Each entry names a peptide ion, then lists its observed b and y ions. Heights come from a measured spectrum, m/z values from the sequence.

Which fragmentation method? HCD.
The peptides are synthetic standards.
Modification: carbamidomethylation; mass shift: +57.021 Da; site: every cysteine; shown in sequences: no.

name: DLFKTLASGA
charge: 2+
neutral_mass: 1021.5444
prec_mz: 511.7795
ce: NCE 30
mz: [933.504, 876.483, 794.441, 789.451, 718.413, 647.372, 605.329, 519.277, 504.282, 418.230, 376.187, 305.146, 234.108, 229.118, 147.076]
rel: [5, 9, 94, 21, 14, 39, 13, 6, 5, 5, 10, 12, 47, 51, 100]
ion: ["b9", "b8", "y8", "b7", "b6", "y7", "b5", "y6", "b4", "y5", "b3", "y4", "y3", "b2", "y2"]

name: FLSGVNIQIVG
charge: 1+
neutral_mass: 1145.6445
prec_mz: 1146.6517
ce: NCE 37
mz: [859.467, 731.409, 618.325, 504.282, 416.250, 405.213, 348.192, 261.160, 175.108]
rel: [5, 38, 51, 46, 13, 38, 36, 100, 12]
ion: ["b8", "b7", "b6", "b5", "y4", "b4", "b3", "b2", "y2"]

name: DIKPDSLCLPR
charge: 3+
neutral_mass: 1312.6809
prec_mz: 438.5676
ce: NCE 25
mz: [957.482, 929.440, 769.409, 745.403, 658.370, 656.325, 569.293, 545.286, 543.292, 479.245, 385.256, 385.208, 357.213, 329.689, 328.666, 273.147, 272.172, 229.118, 193.132, 175.119, 136.589]
rel: [1, 3, 10, 2, 3, 39, 6, 100, 23, 3, 30, 1, 1, 3, 2, 12, 26, 5, 2, 5, 1]
ion: ["y8", "b8", "b7", "y6", "y5", "b6", "b5", "y4", "y9²⁺", "y8²⁺", "y3", "b7²⁺", "b3", "y5²⁺", "b6²⁺", "y4²⁺", "y2", "b2", "y3²⁺", "y1", "y2²⁺"]

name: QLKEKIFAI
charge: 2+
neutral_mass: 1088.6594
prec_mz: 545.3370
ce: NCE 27
mz: [961.608, 958.572, 887.535, 848.524, 740.466, 720.429, 627.382, 591.386, 481.308, 479.790, 463.292, 444.271, 424.766, 370.245, 350.207, 242.150, 203.139, 132.102]
rel: [8, 10, 21, 100, 19, 42, 8, 25, 15, 46, 4, 8, 23, 2, 29, 29, 85, 44]
ion: ["y8", "b8", "b7", "y7", "b6", "y6", "b5", "y5", "y8²⁺", "b8²⁺", "y4", "b7²⁺", "y7²⁺", "b3", "y3", "b2", "y2", "y1"]

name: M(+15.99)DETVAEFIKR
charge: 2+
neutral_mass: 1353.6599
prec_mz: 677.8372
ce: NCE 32
mz: [1207.632, 1092.605, 963.562, 862.515, 792.308, 763.446, 692.409, 663.265, 604.320, 592.228, 563.366, 546.806, 493.160, 482.285, 431.761, 416.298, 392.112, 382.227, 303.214, 263.070, 175.119]
rel: [12, 22, 59, 53, 1, 100, 31, 1, 3, 3, 28, 8, 16, 4, 3, 9, 34, 2, 11, 48, 24]
ion: ["y10", "y9", "y8", "y7", "b7", "y6", "y5", "b6", "y10²⁺", "b5", "y4", "y9²⁺", "b4", "y8²⁺", "y7²⁺", "y3", "b3", "y6²⁺", "y2", "b2", "y1"]

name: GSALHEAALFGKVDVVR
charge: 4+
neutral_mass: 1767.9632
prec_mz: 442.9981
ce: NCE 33
mz: [1303.737, 1174.694, 1103.657, 1032.620, 919.536, 772.468, 737.358, 720.902, 715.446, 666.321, 652.372, 595.283, 587.851, 587.351, 552.332, 542.310, 518.631, 516.814, 488.283, 480.937, 466.241, 460.272, 386.737, 373.256, 358.227, 307.184, 274.187, 175.119, 145.061]
rel: [1, 4, 3, 4, 25, 63, 11, 9, 13, 10, 15, 5, 10, 100, 8, 6, 5, 12, 72, 37, 3, 56, 32, 42, 15, 1, 7, 23, 19]
ion: ["y12", "y11", "y10", "y9", "y8", "y7", "b8", "y13²⁺", "y6", "b7", "y12²⁺", "b6", "y11²⁺", "y5", "y10²⁺", "y15³⁺", "y14³⁺", "y9²⁺", "y4", "y13³⁺", "b5", "y8²⁺", "y7²⁺", "y3", "y6²⁺", "y8³⁺", "y2", "y1", "b2"]

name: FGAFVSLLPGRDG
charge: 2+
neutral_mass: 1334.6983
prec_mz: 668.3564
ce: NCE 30
mz: [1188.637, 1131.616, 1060.579, 913.510, 814.442, 727.410, 722.387, 614.326, 609.303, 522.271, 501.242, 423.203, 404.189, 347.167, 276.134, 205.097]
rel: [3, 3, 12, 39, 100, 23, 3, 35, 2, 5, 84, 14, 3, 1, 46, 23]
ion: ["y12", "y11", "y10", "y9", "y8", "y7", "b7", "y6", "b6", "b5", "y5", "b4", "y4", "y3", "b3", "b2"]